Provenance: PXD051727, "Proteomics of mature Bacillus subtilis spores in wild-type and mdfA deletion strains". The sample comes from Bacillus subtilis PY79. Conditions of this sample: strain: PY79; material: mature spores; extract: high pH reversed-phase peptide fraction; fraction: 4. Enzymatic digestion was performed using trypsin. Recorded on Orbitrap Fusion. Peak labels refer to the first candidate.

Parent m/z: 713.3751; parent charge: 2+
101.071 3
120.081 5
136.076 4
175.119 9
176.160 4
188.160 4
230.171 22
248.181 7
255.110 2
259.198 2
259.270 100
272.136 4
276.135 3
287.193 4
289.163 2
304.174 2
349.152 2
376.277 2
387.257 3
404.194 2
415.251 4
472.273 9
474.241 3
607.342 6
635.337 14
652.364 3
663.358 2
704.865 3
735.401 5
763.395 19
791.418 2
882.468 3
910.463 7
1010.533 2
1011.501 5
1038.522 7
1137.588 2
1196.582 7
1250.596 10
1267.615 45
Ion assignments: 175.119 -> y_1; 289.163 -> y_2; 663.358 -> y_5; 791.418 -> y_6; 1011.501 -> y_8; 287.193 -> b_1; 415.251 -> b_2; 472.273 -> b_3; 635.337 -> b_4; 763.395 -> b_5; 910.463 -> b_6; 1038.522 -> b_7; 1137.588 -> b_8; 272.136 -> y_2-NH3; 259.198 -> a_1; 387.257 -> a_2; 607.342 -> a_4; 735.401 -> a_5; 882.468 -> a_6; 1010.533 -> a_7; 704.865 -> precursor-NH3(2+); 349.152 -> int(QGY); 404.194 -> int(QFQ); 101.071 -> immonium Q; 120.081 -> immonium F; 136.076 -> immonium Y; 230.171 -> cleaved tag
Rank 1: [TMT6plex]-GQGYQFQVNR (very high)
Modifications: a TMT 6/10/11-plex tag on the N-terminus
Elemental formula: C60[13C]4H97N18[15N]O18
Theoretical neutral mass: 1424.7364 Da
Error: -0.5 ppm
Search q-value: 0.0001
Organism: Bacillus subtilis
Precursor neutral mass: 1424.736 Da
Order not fixed by the main ion series: none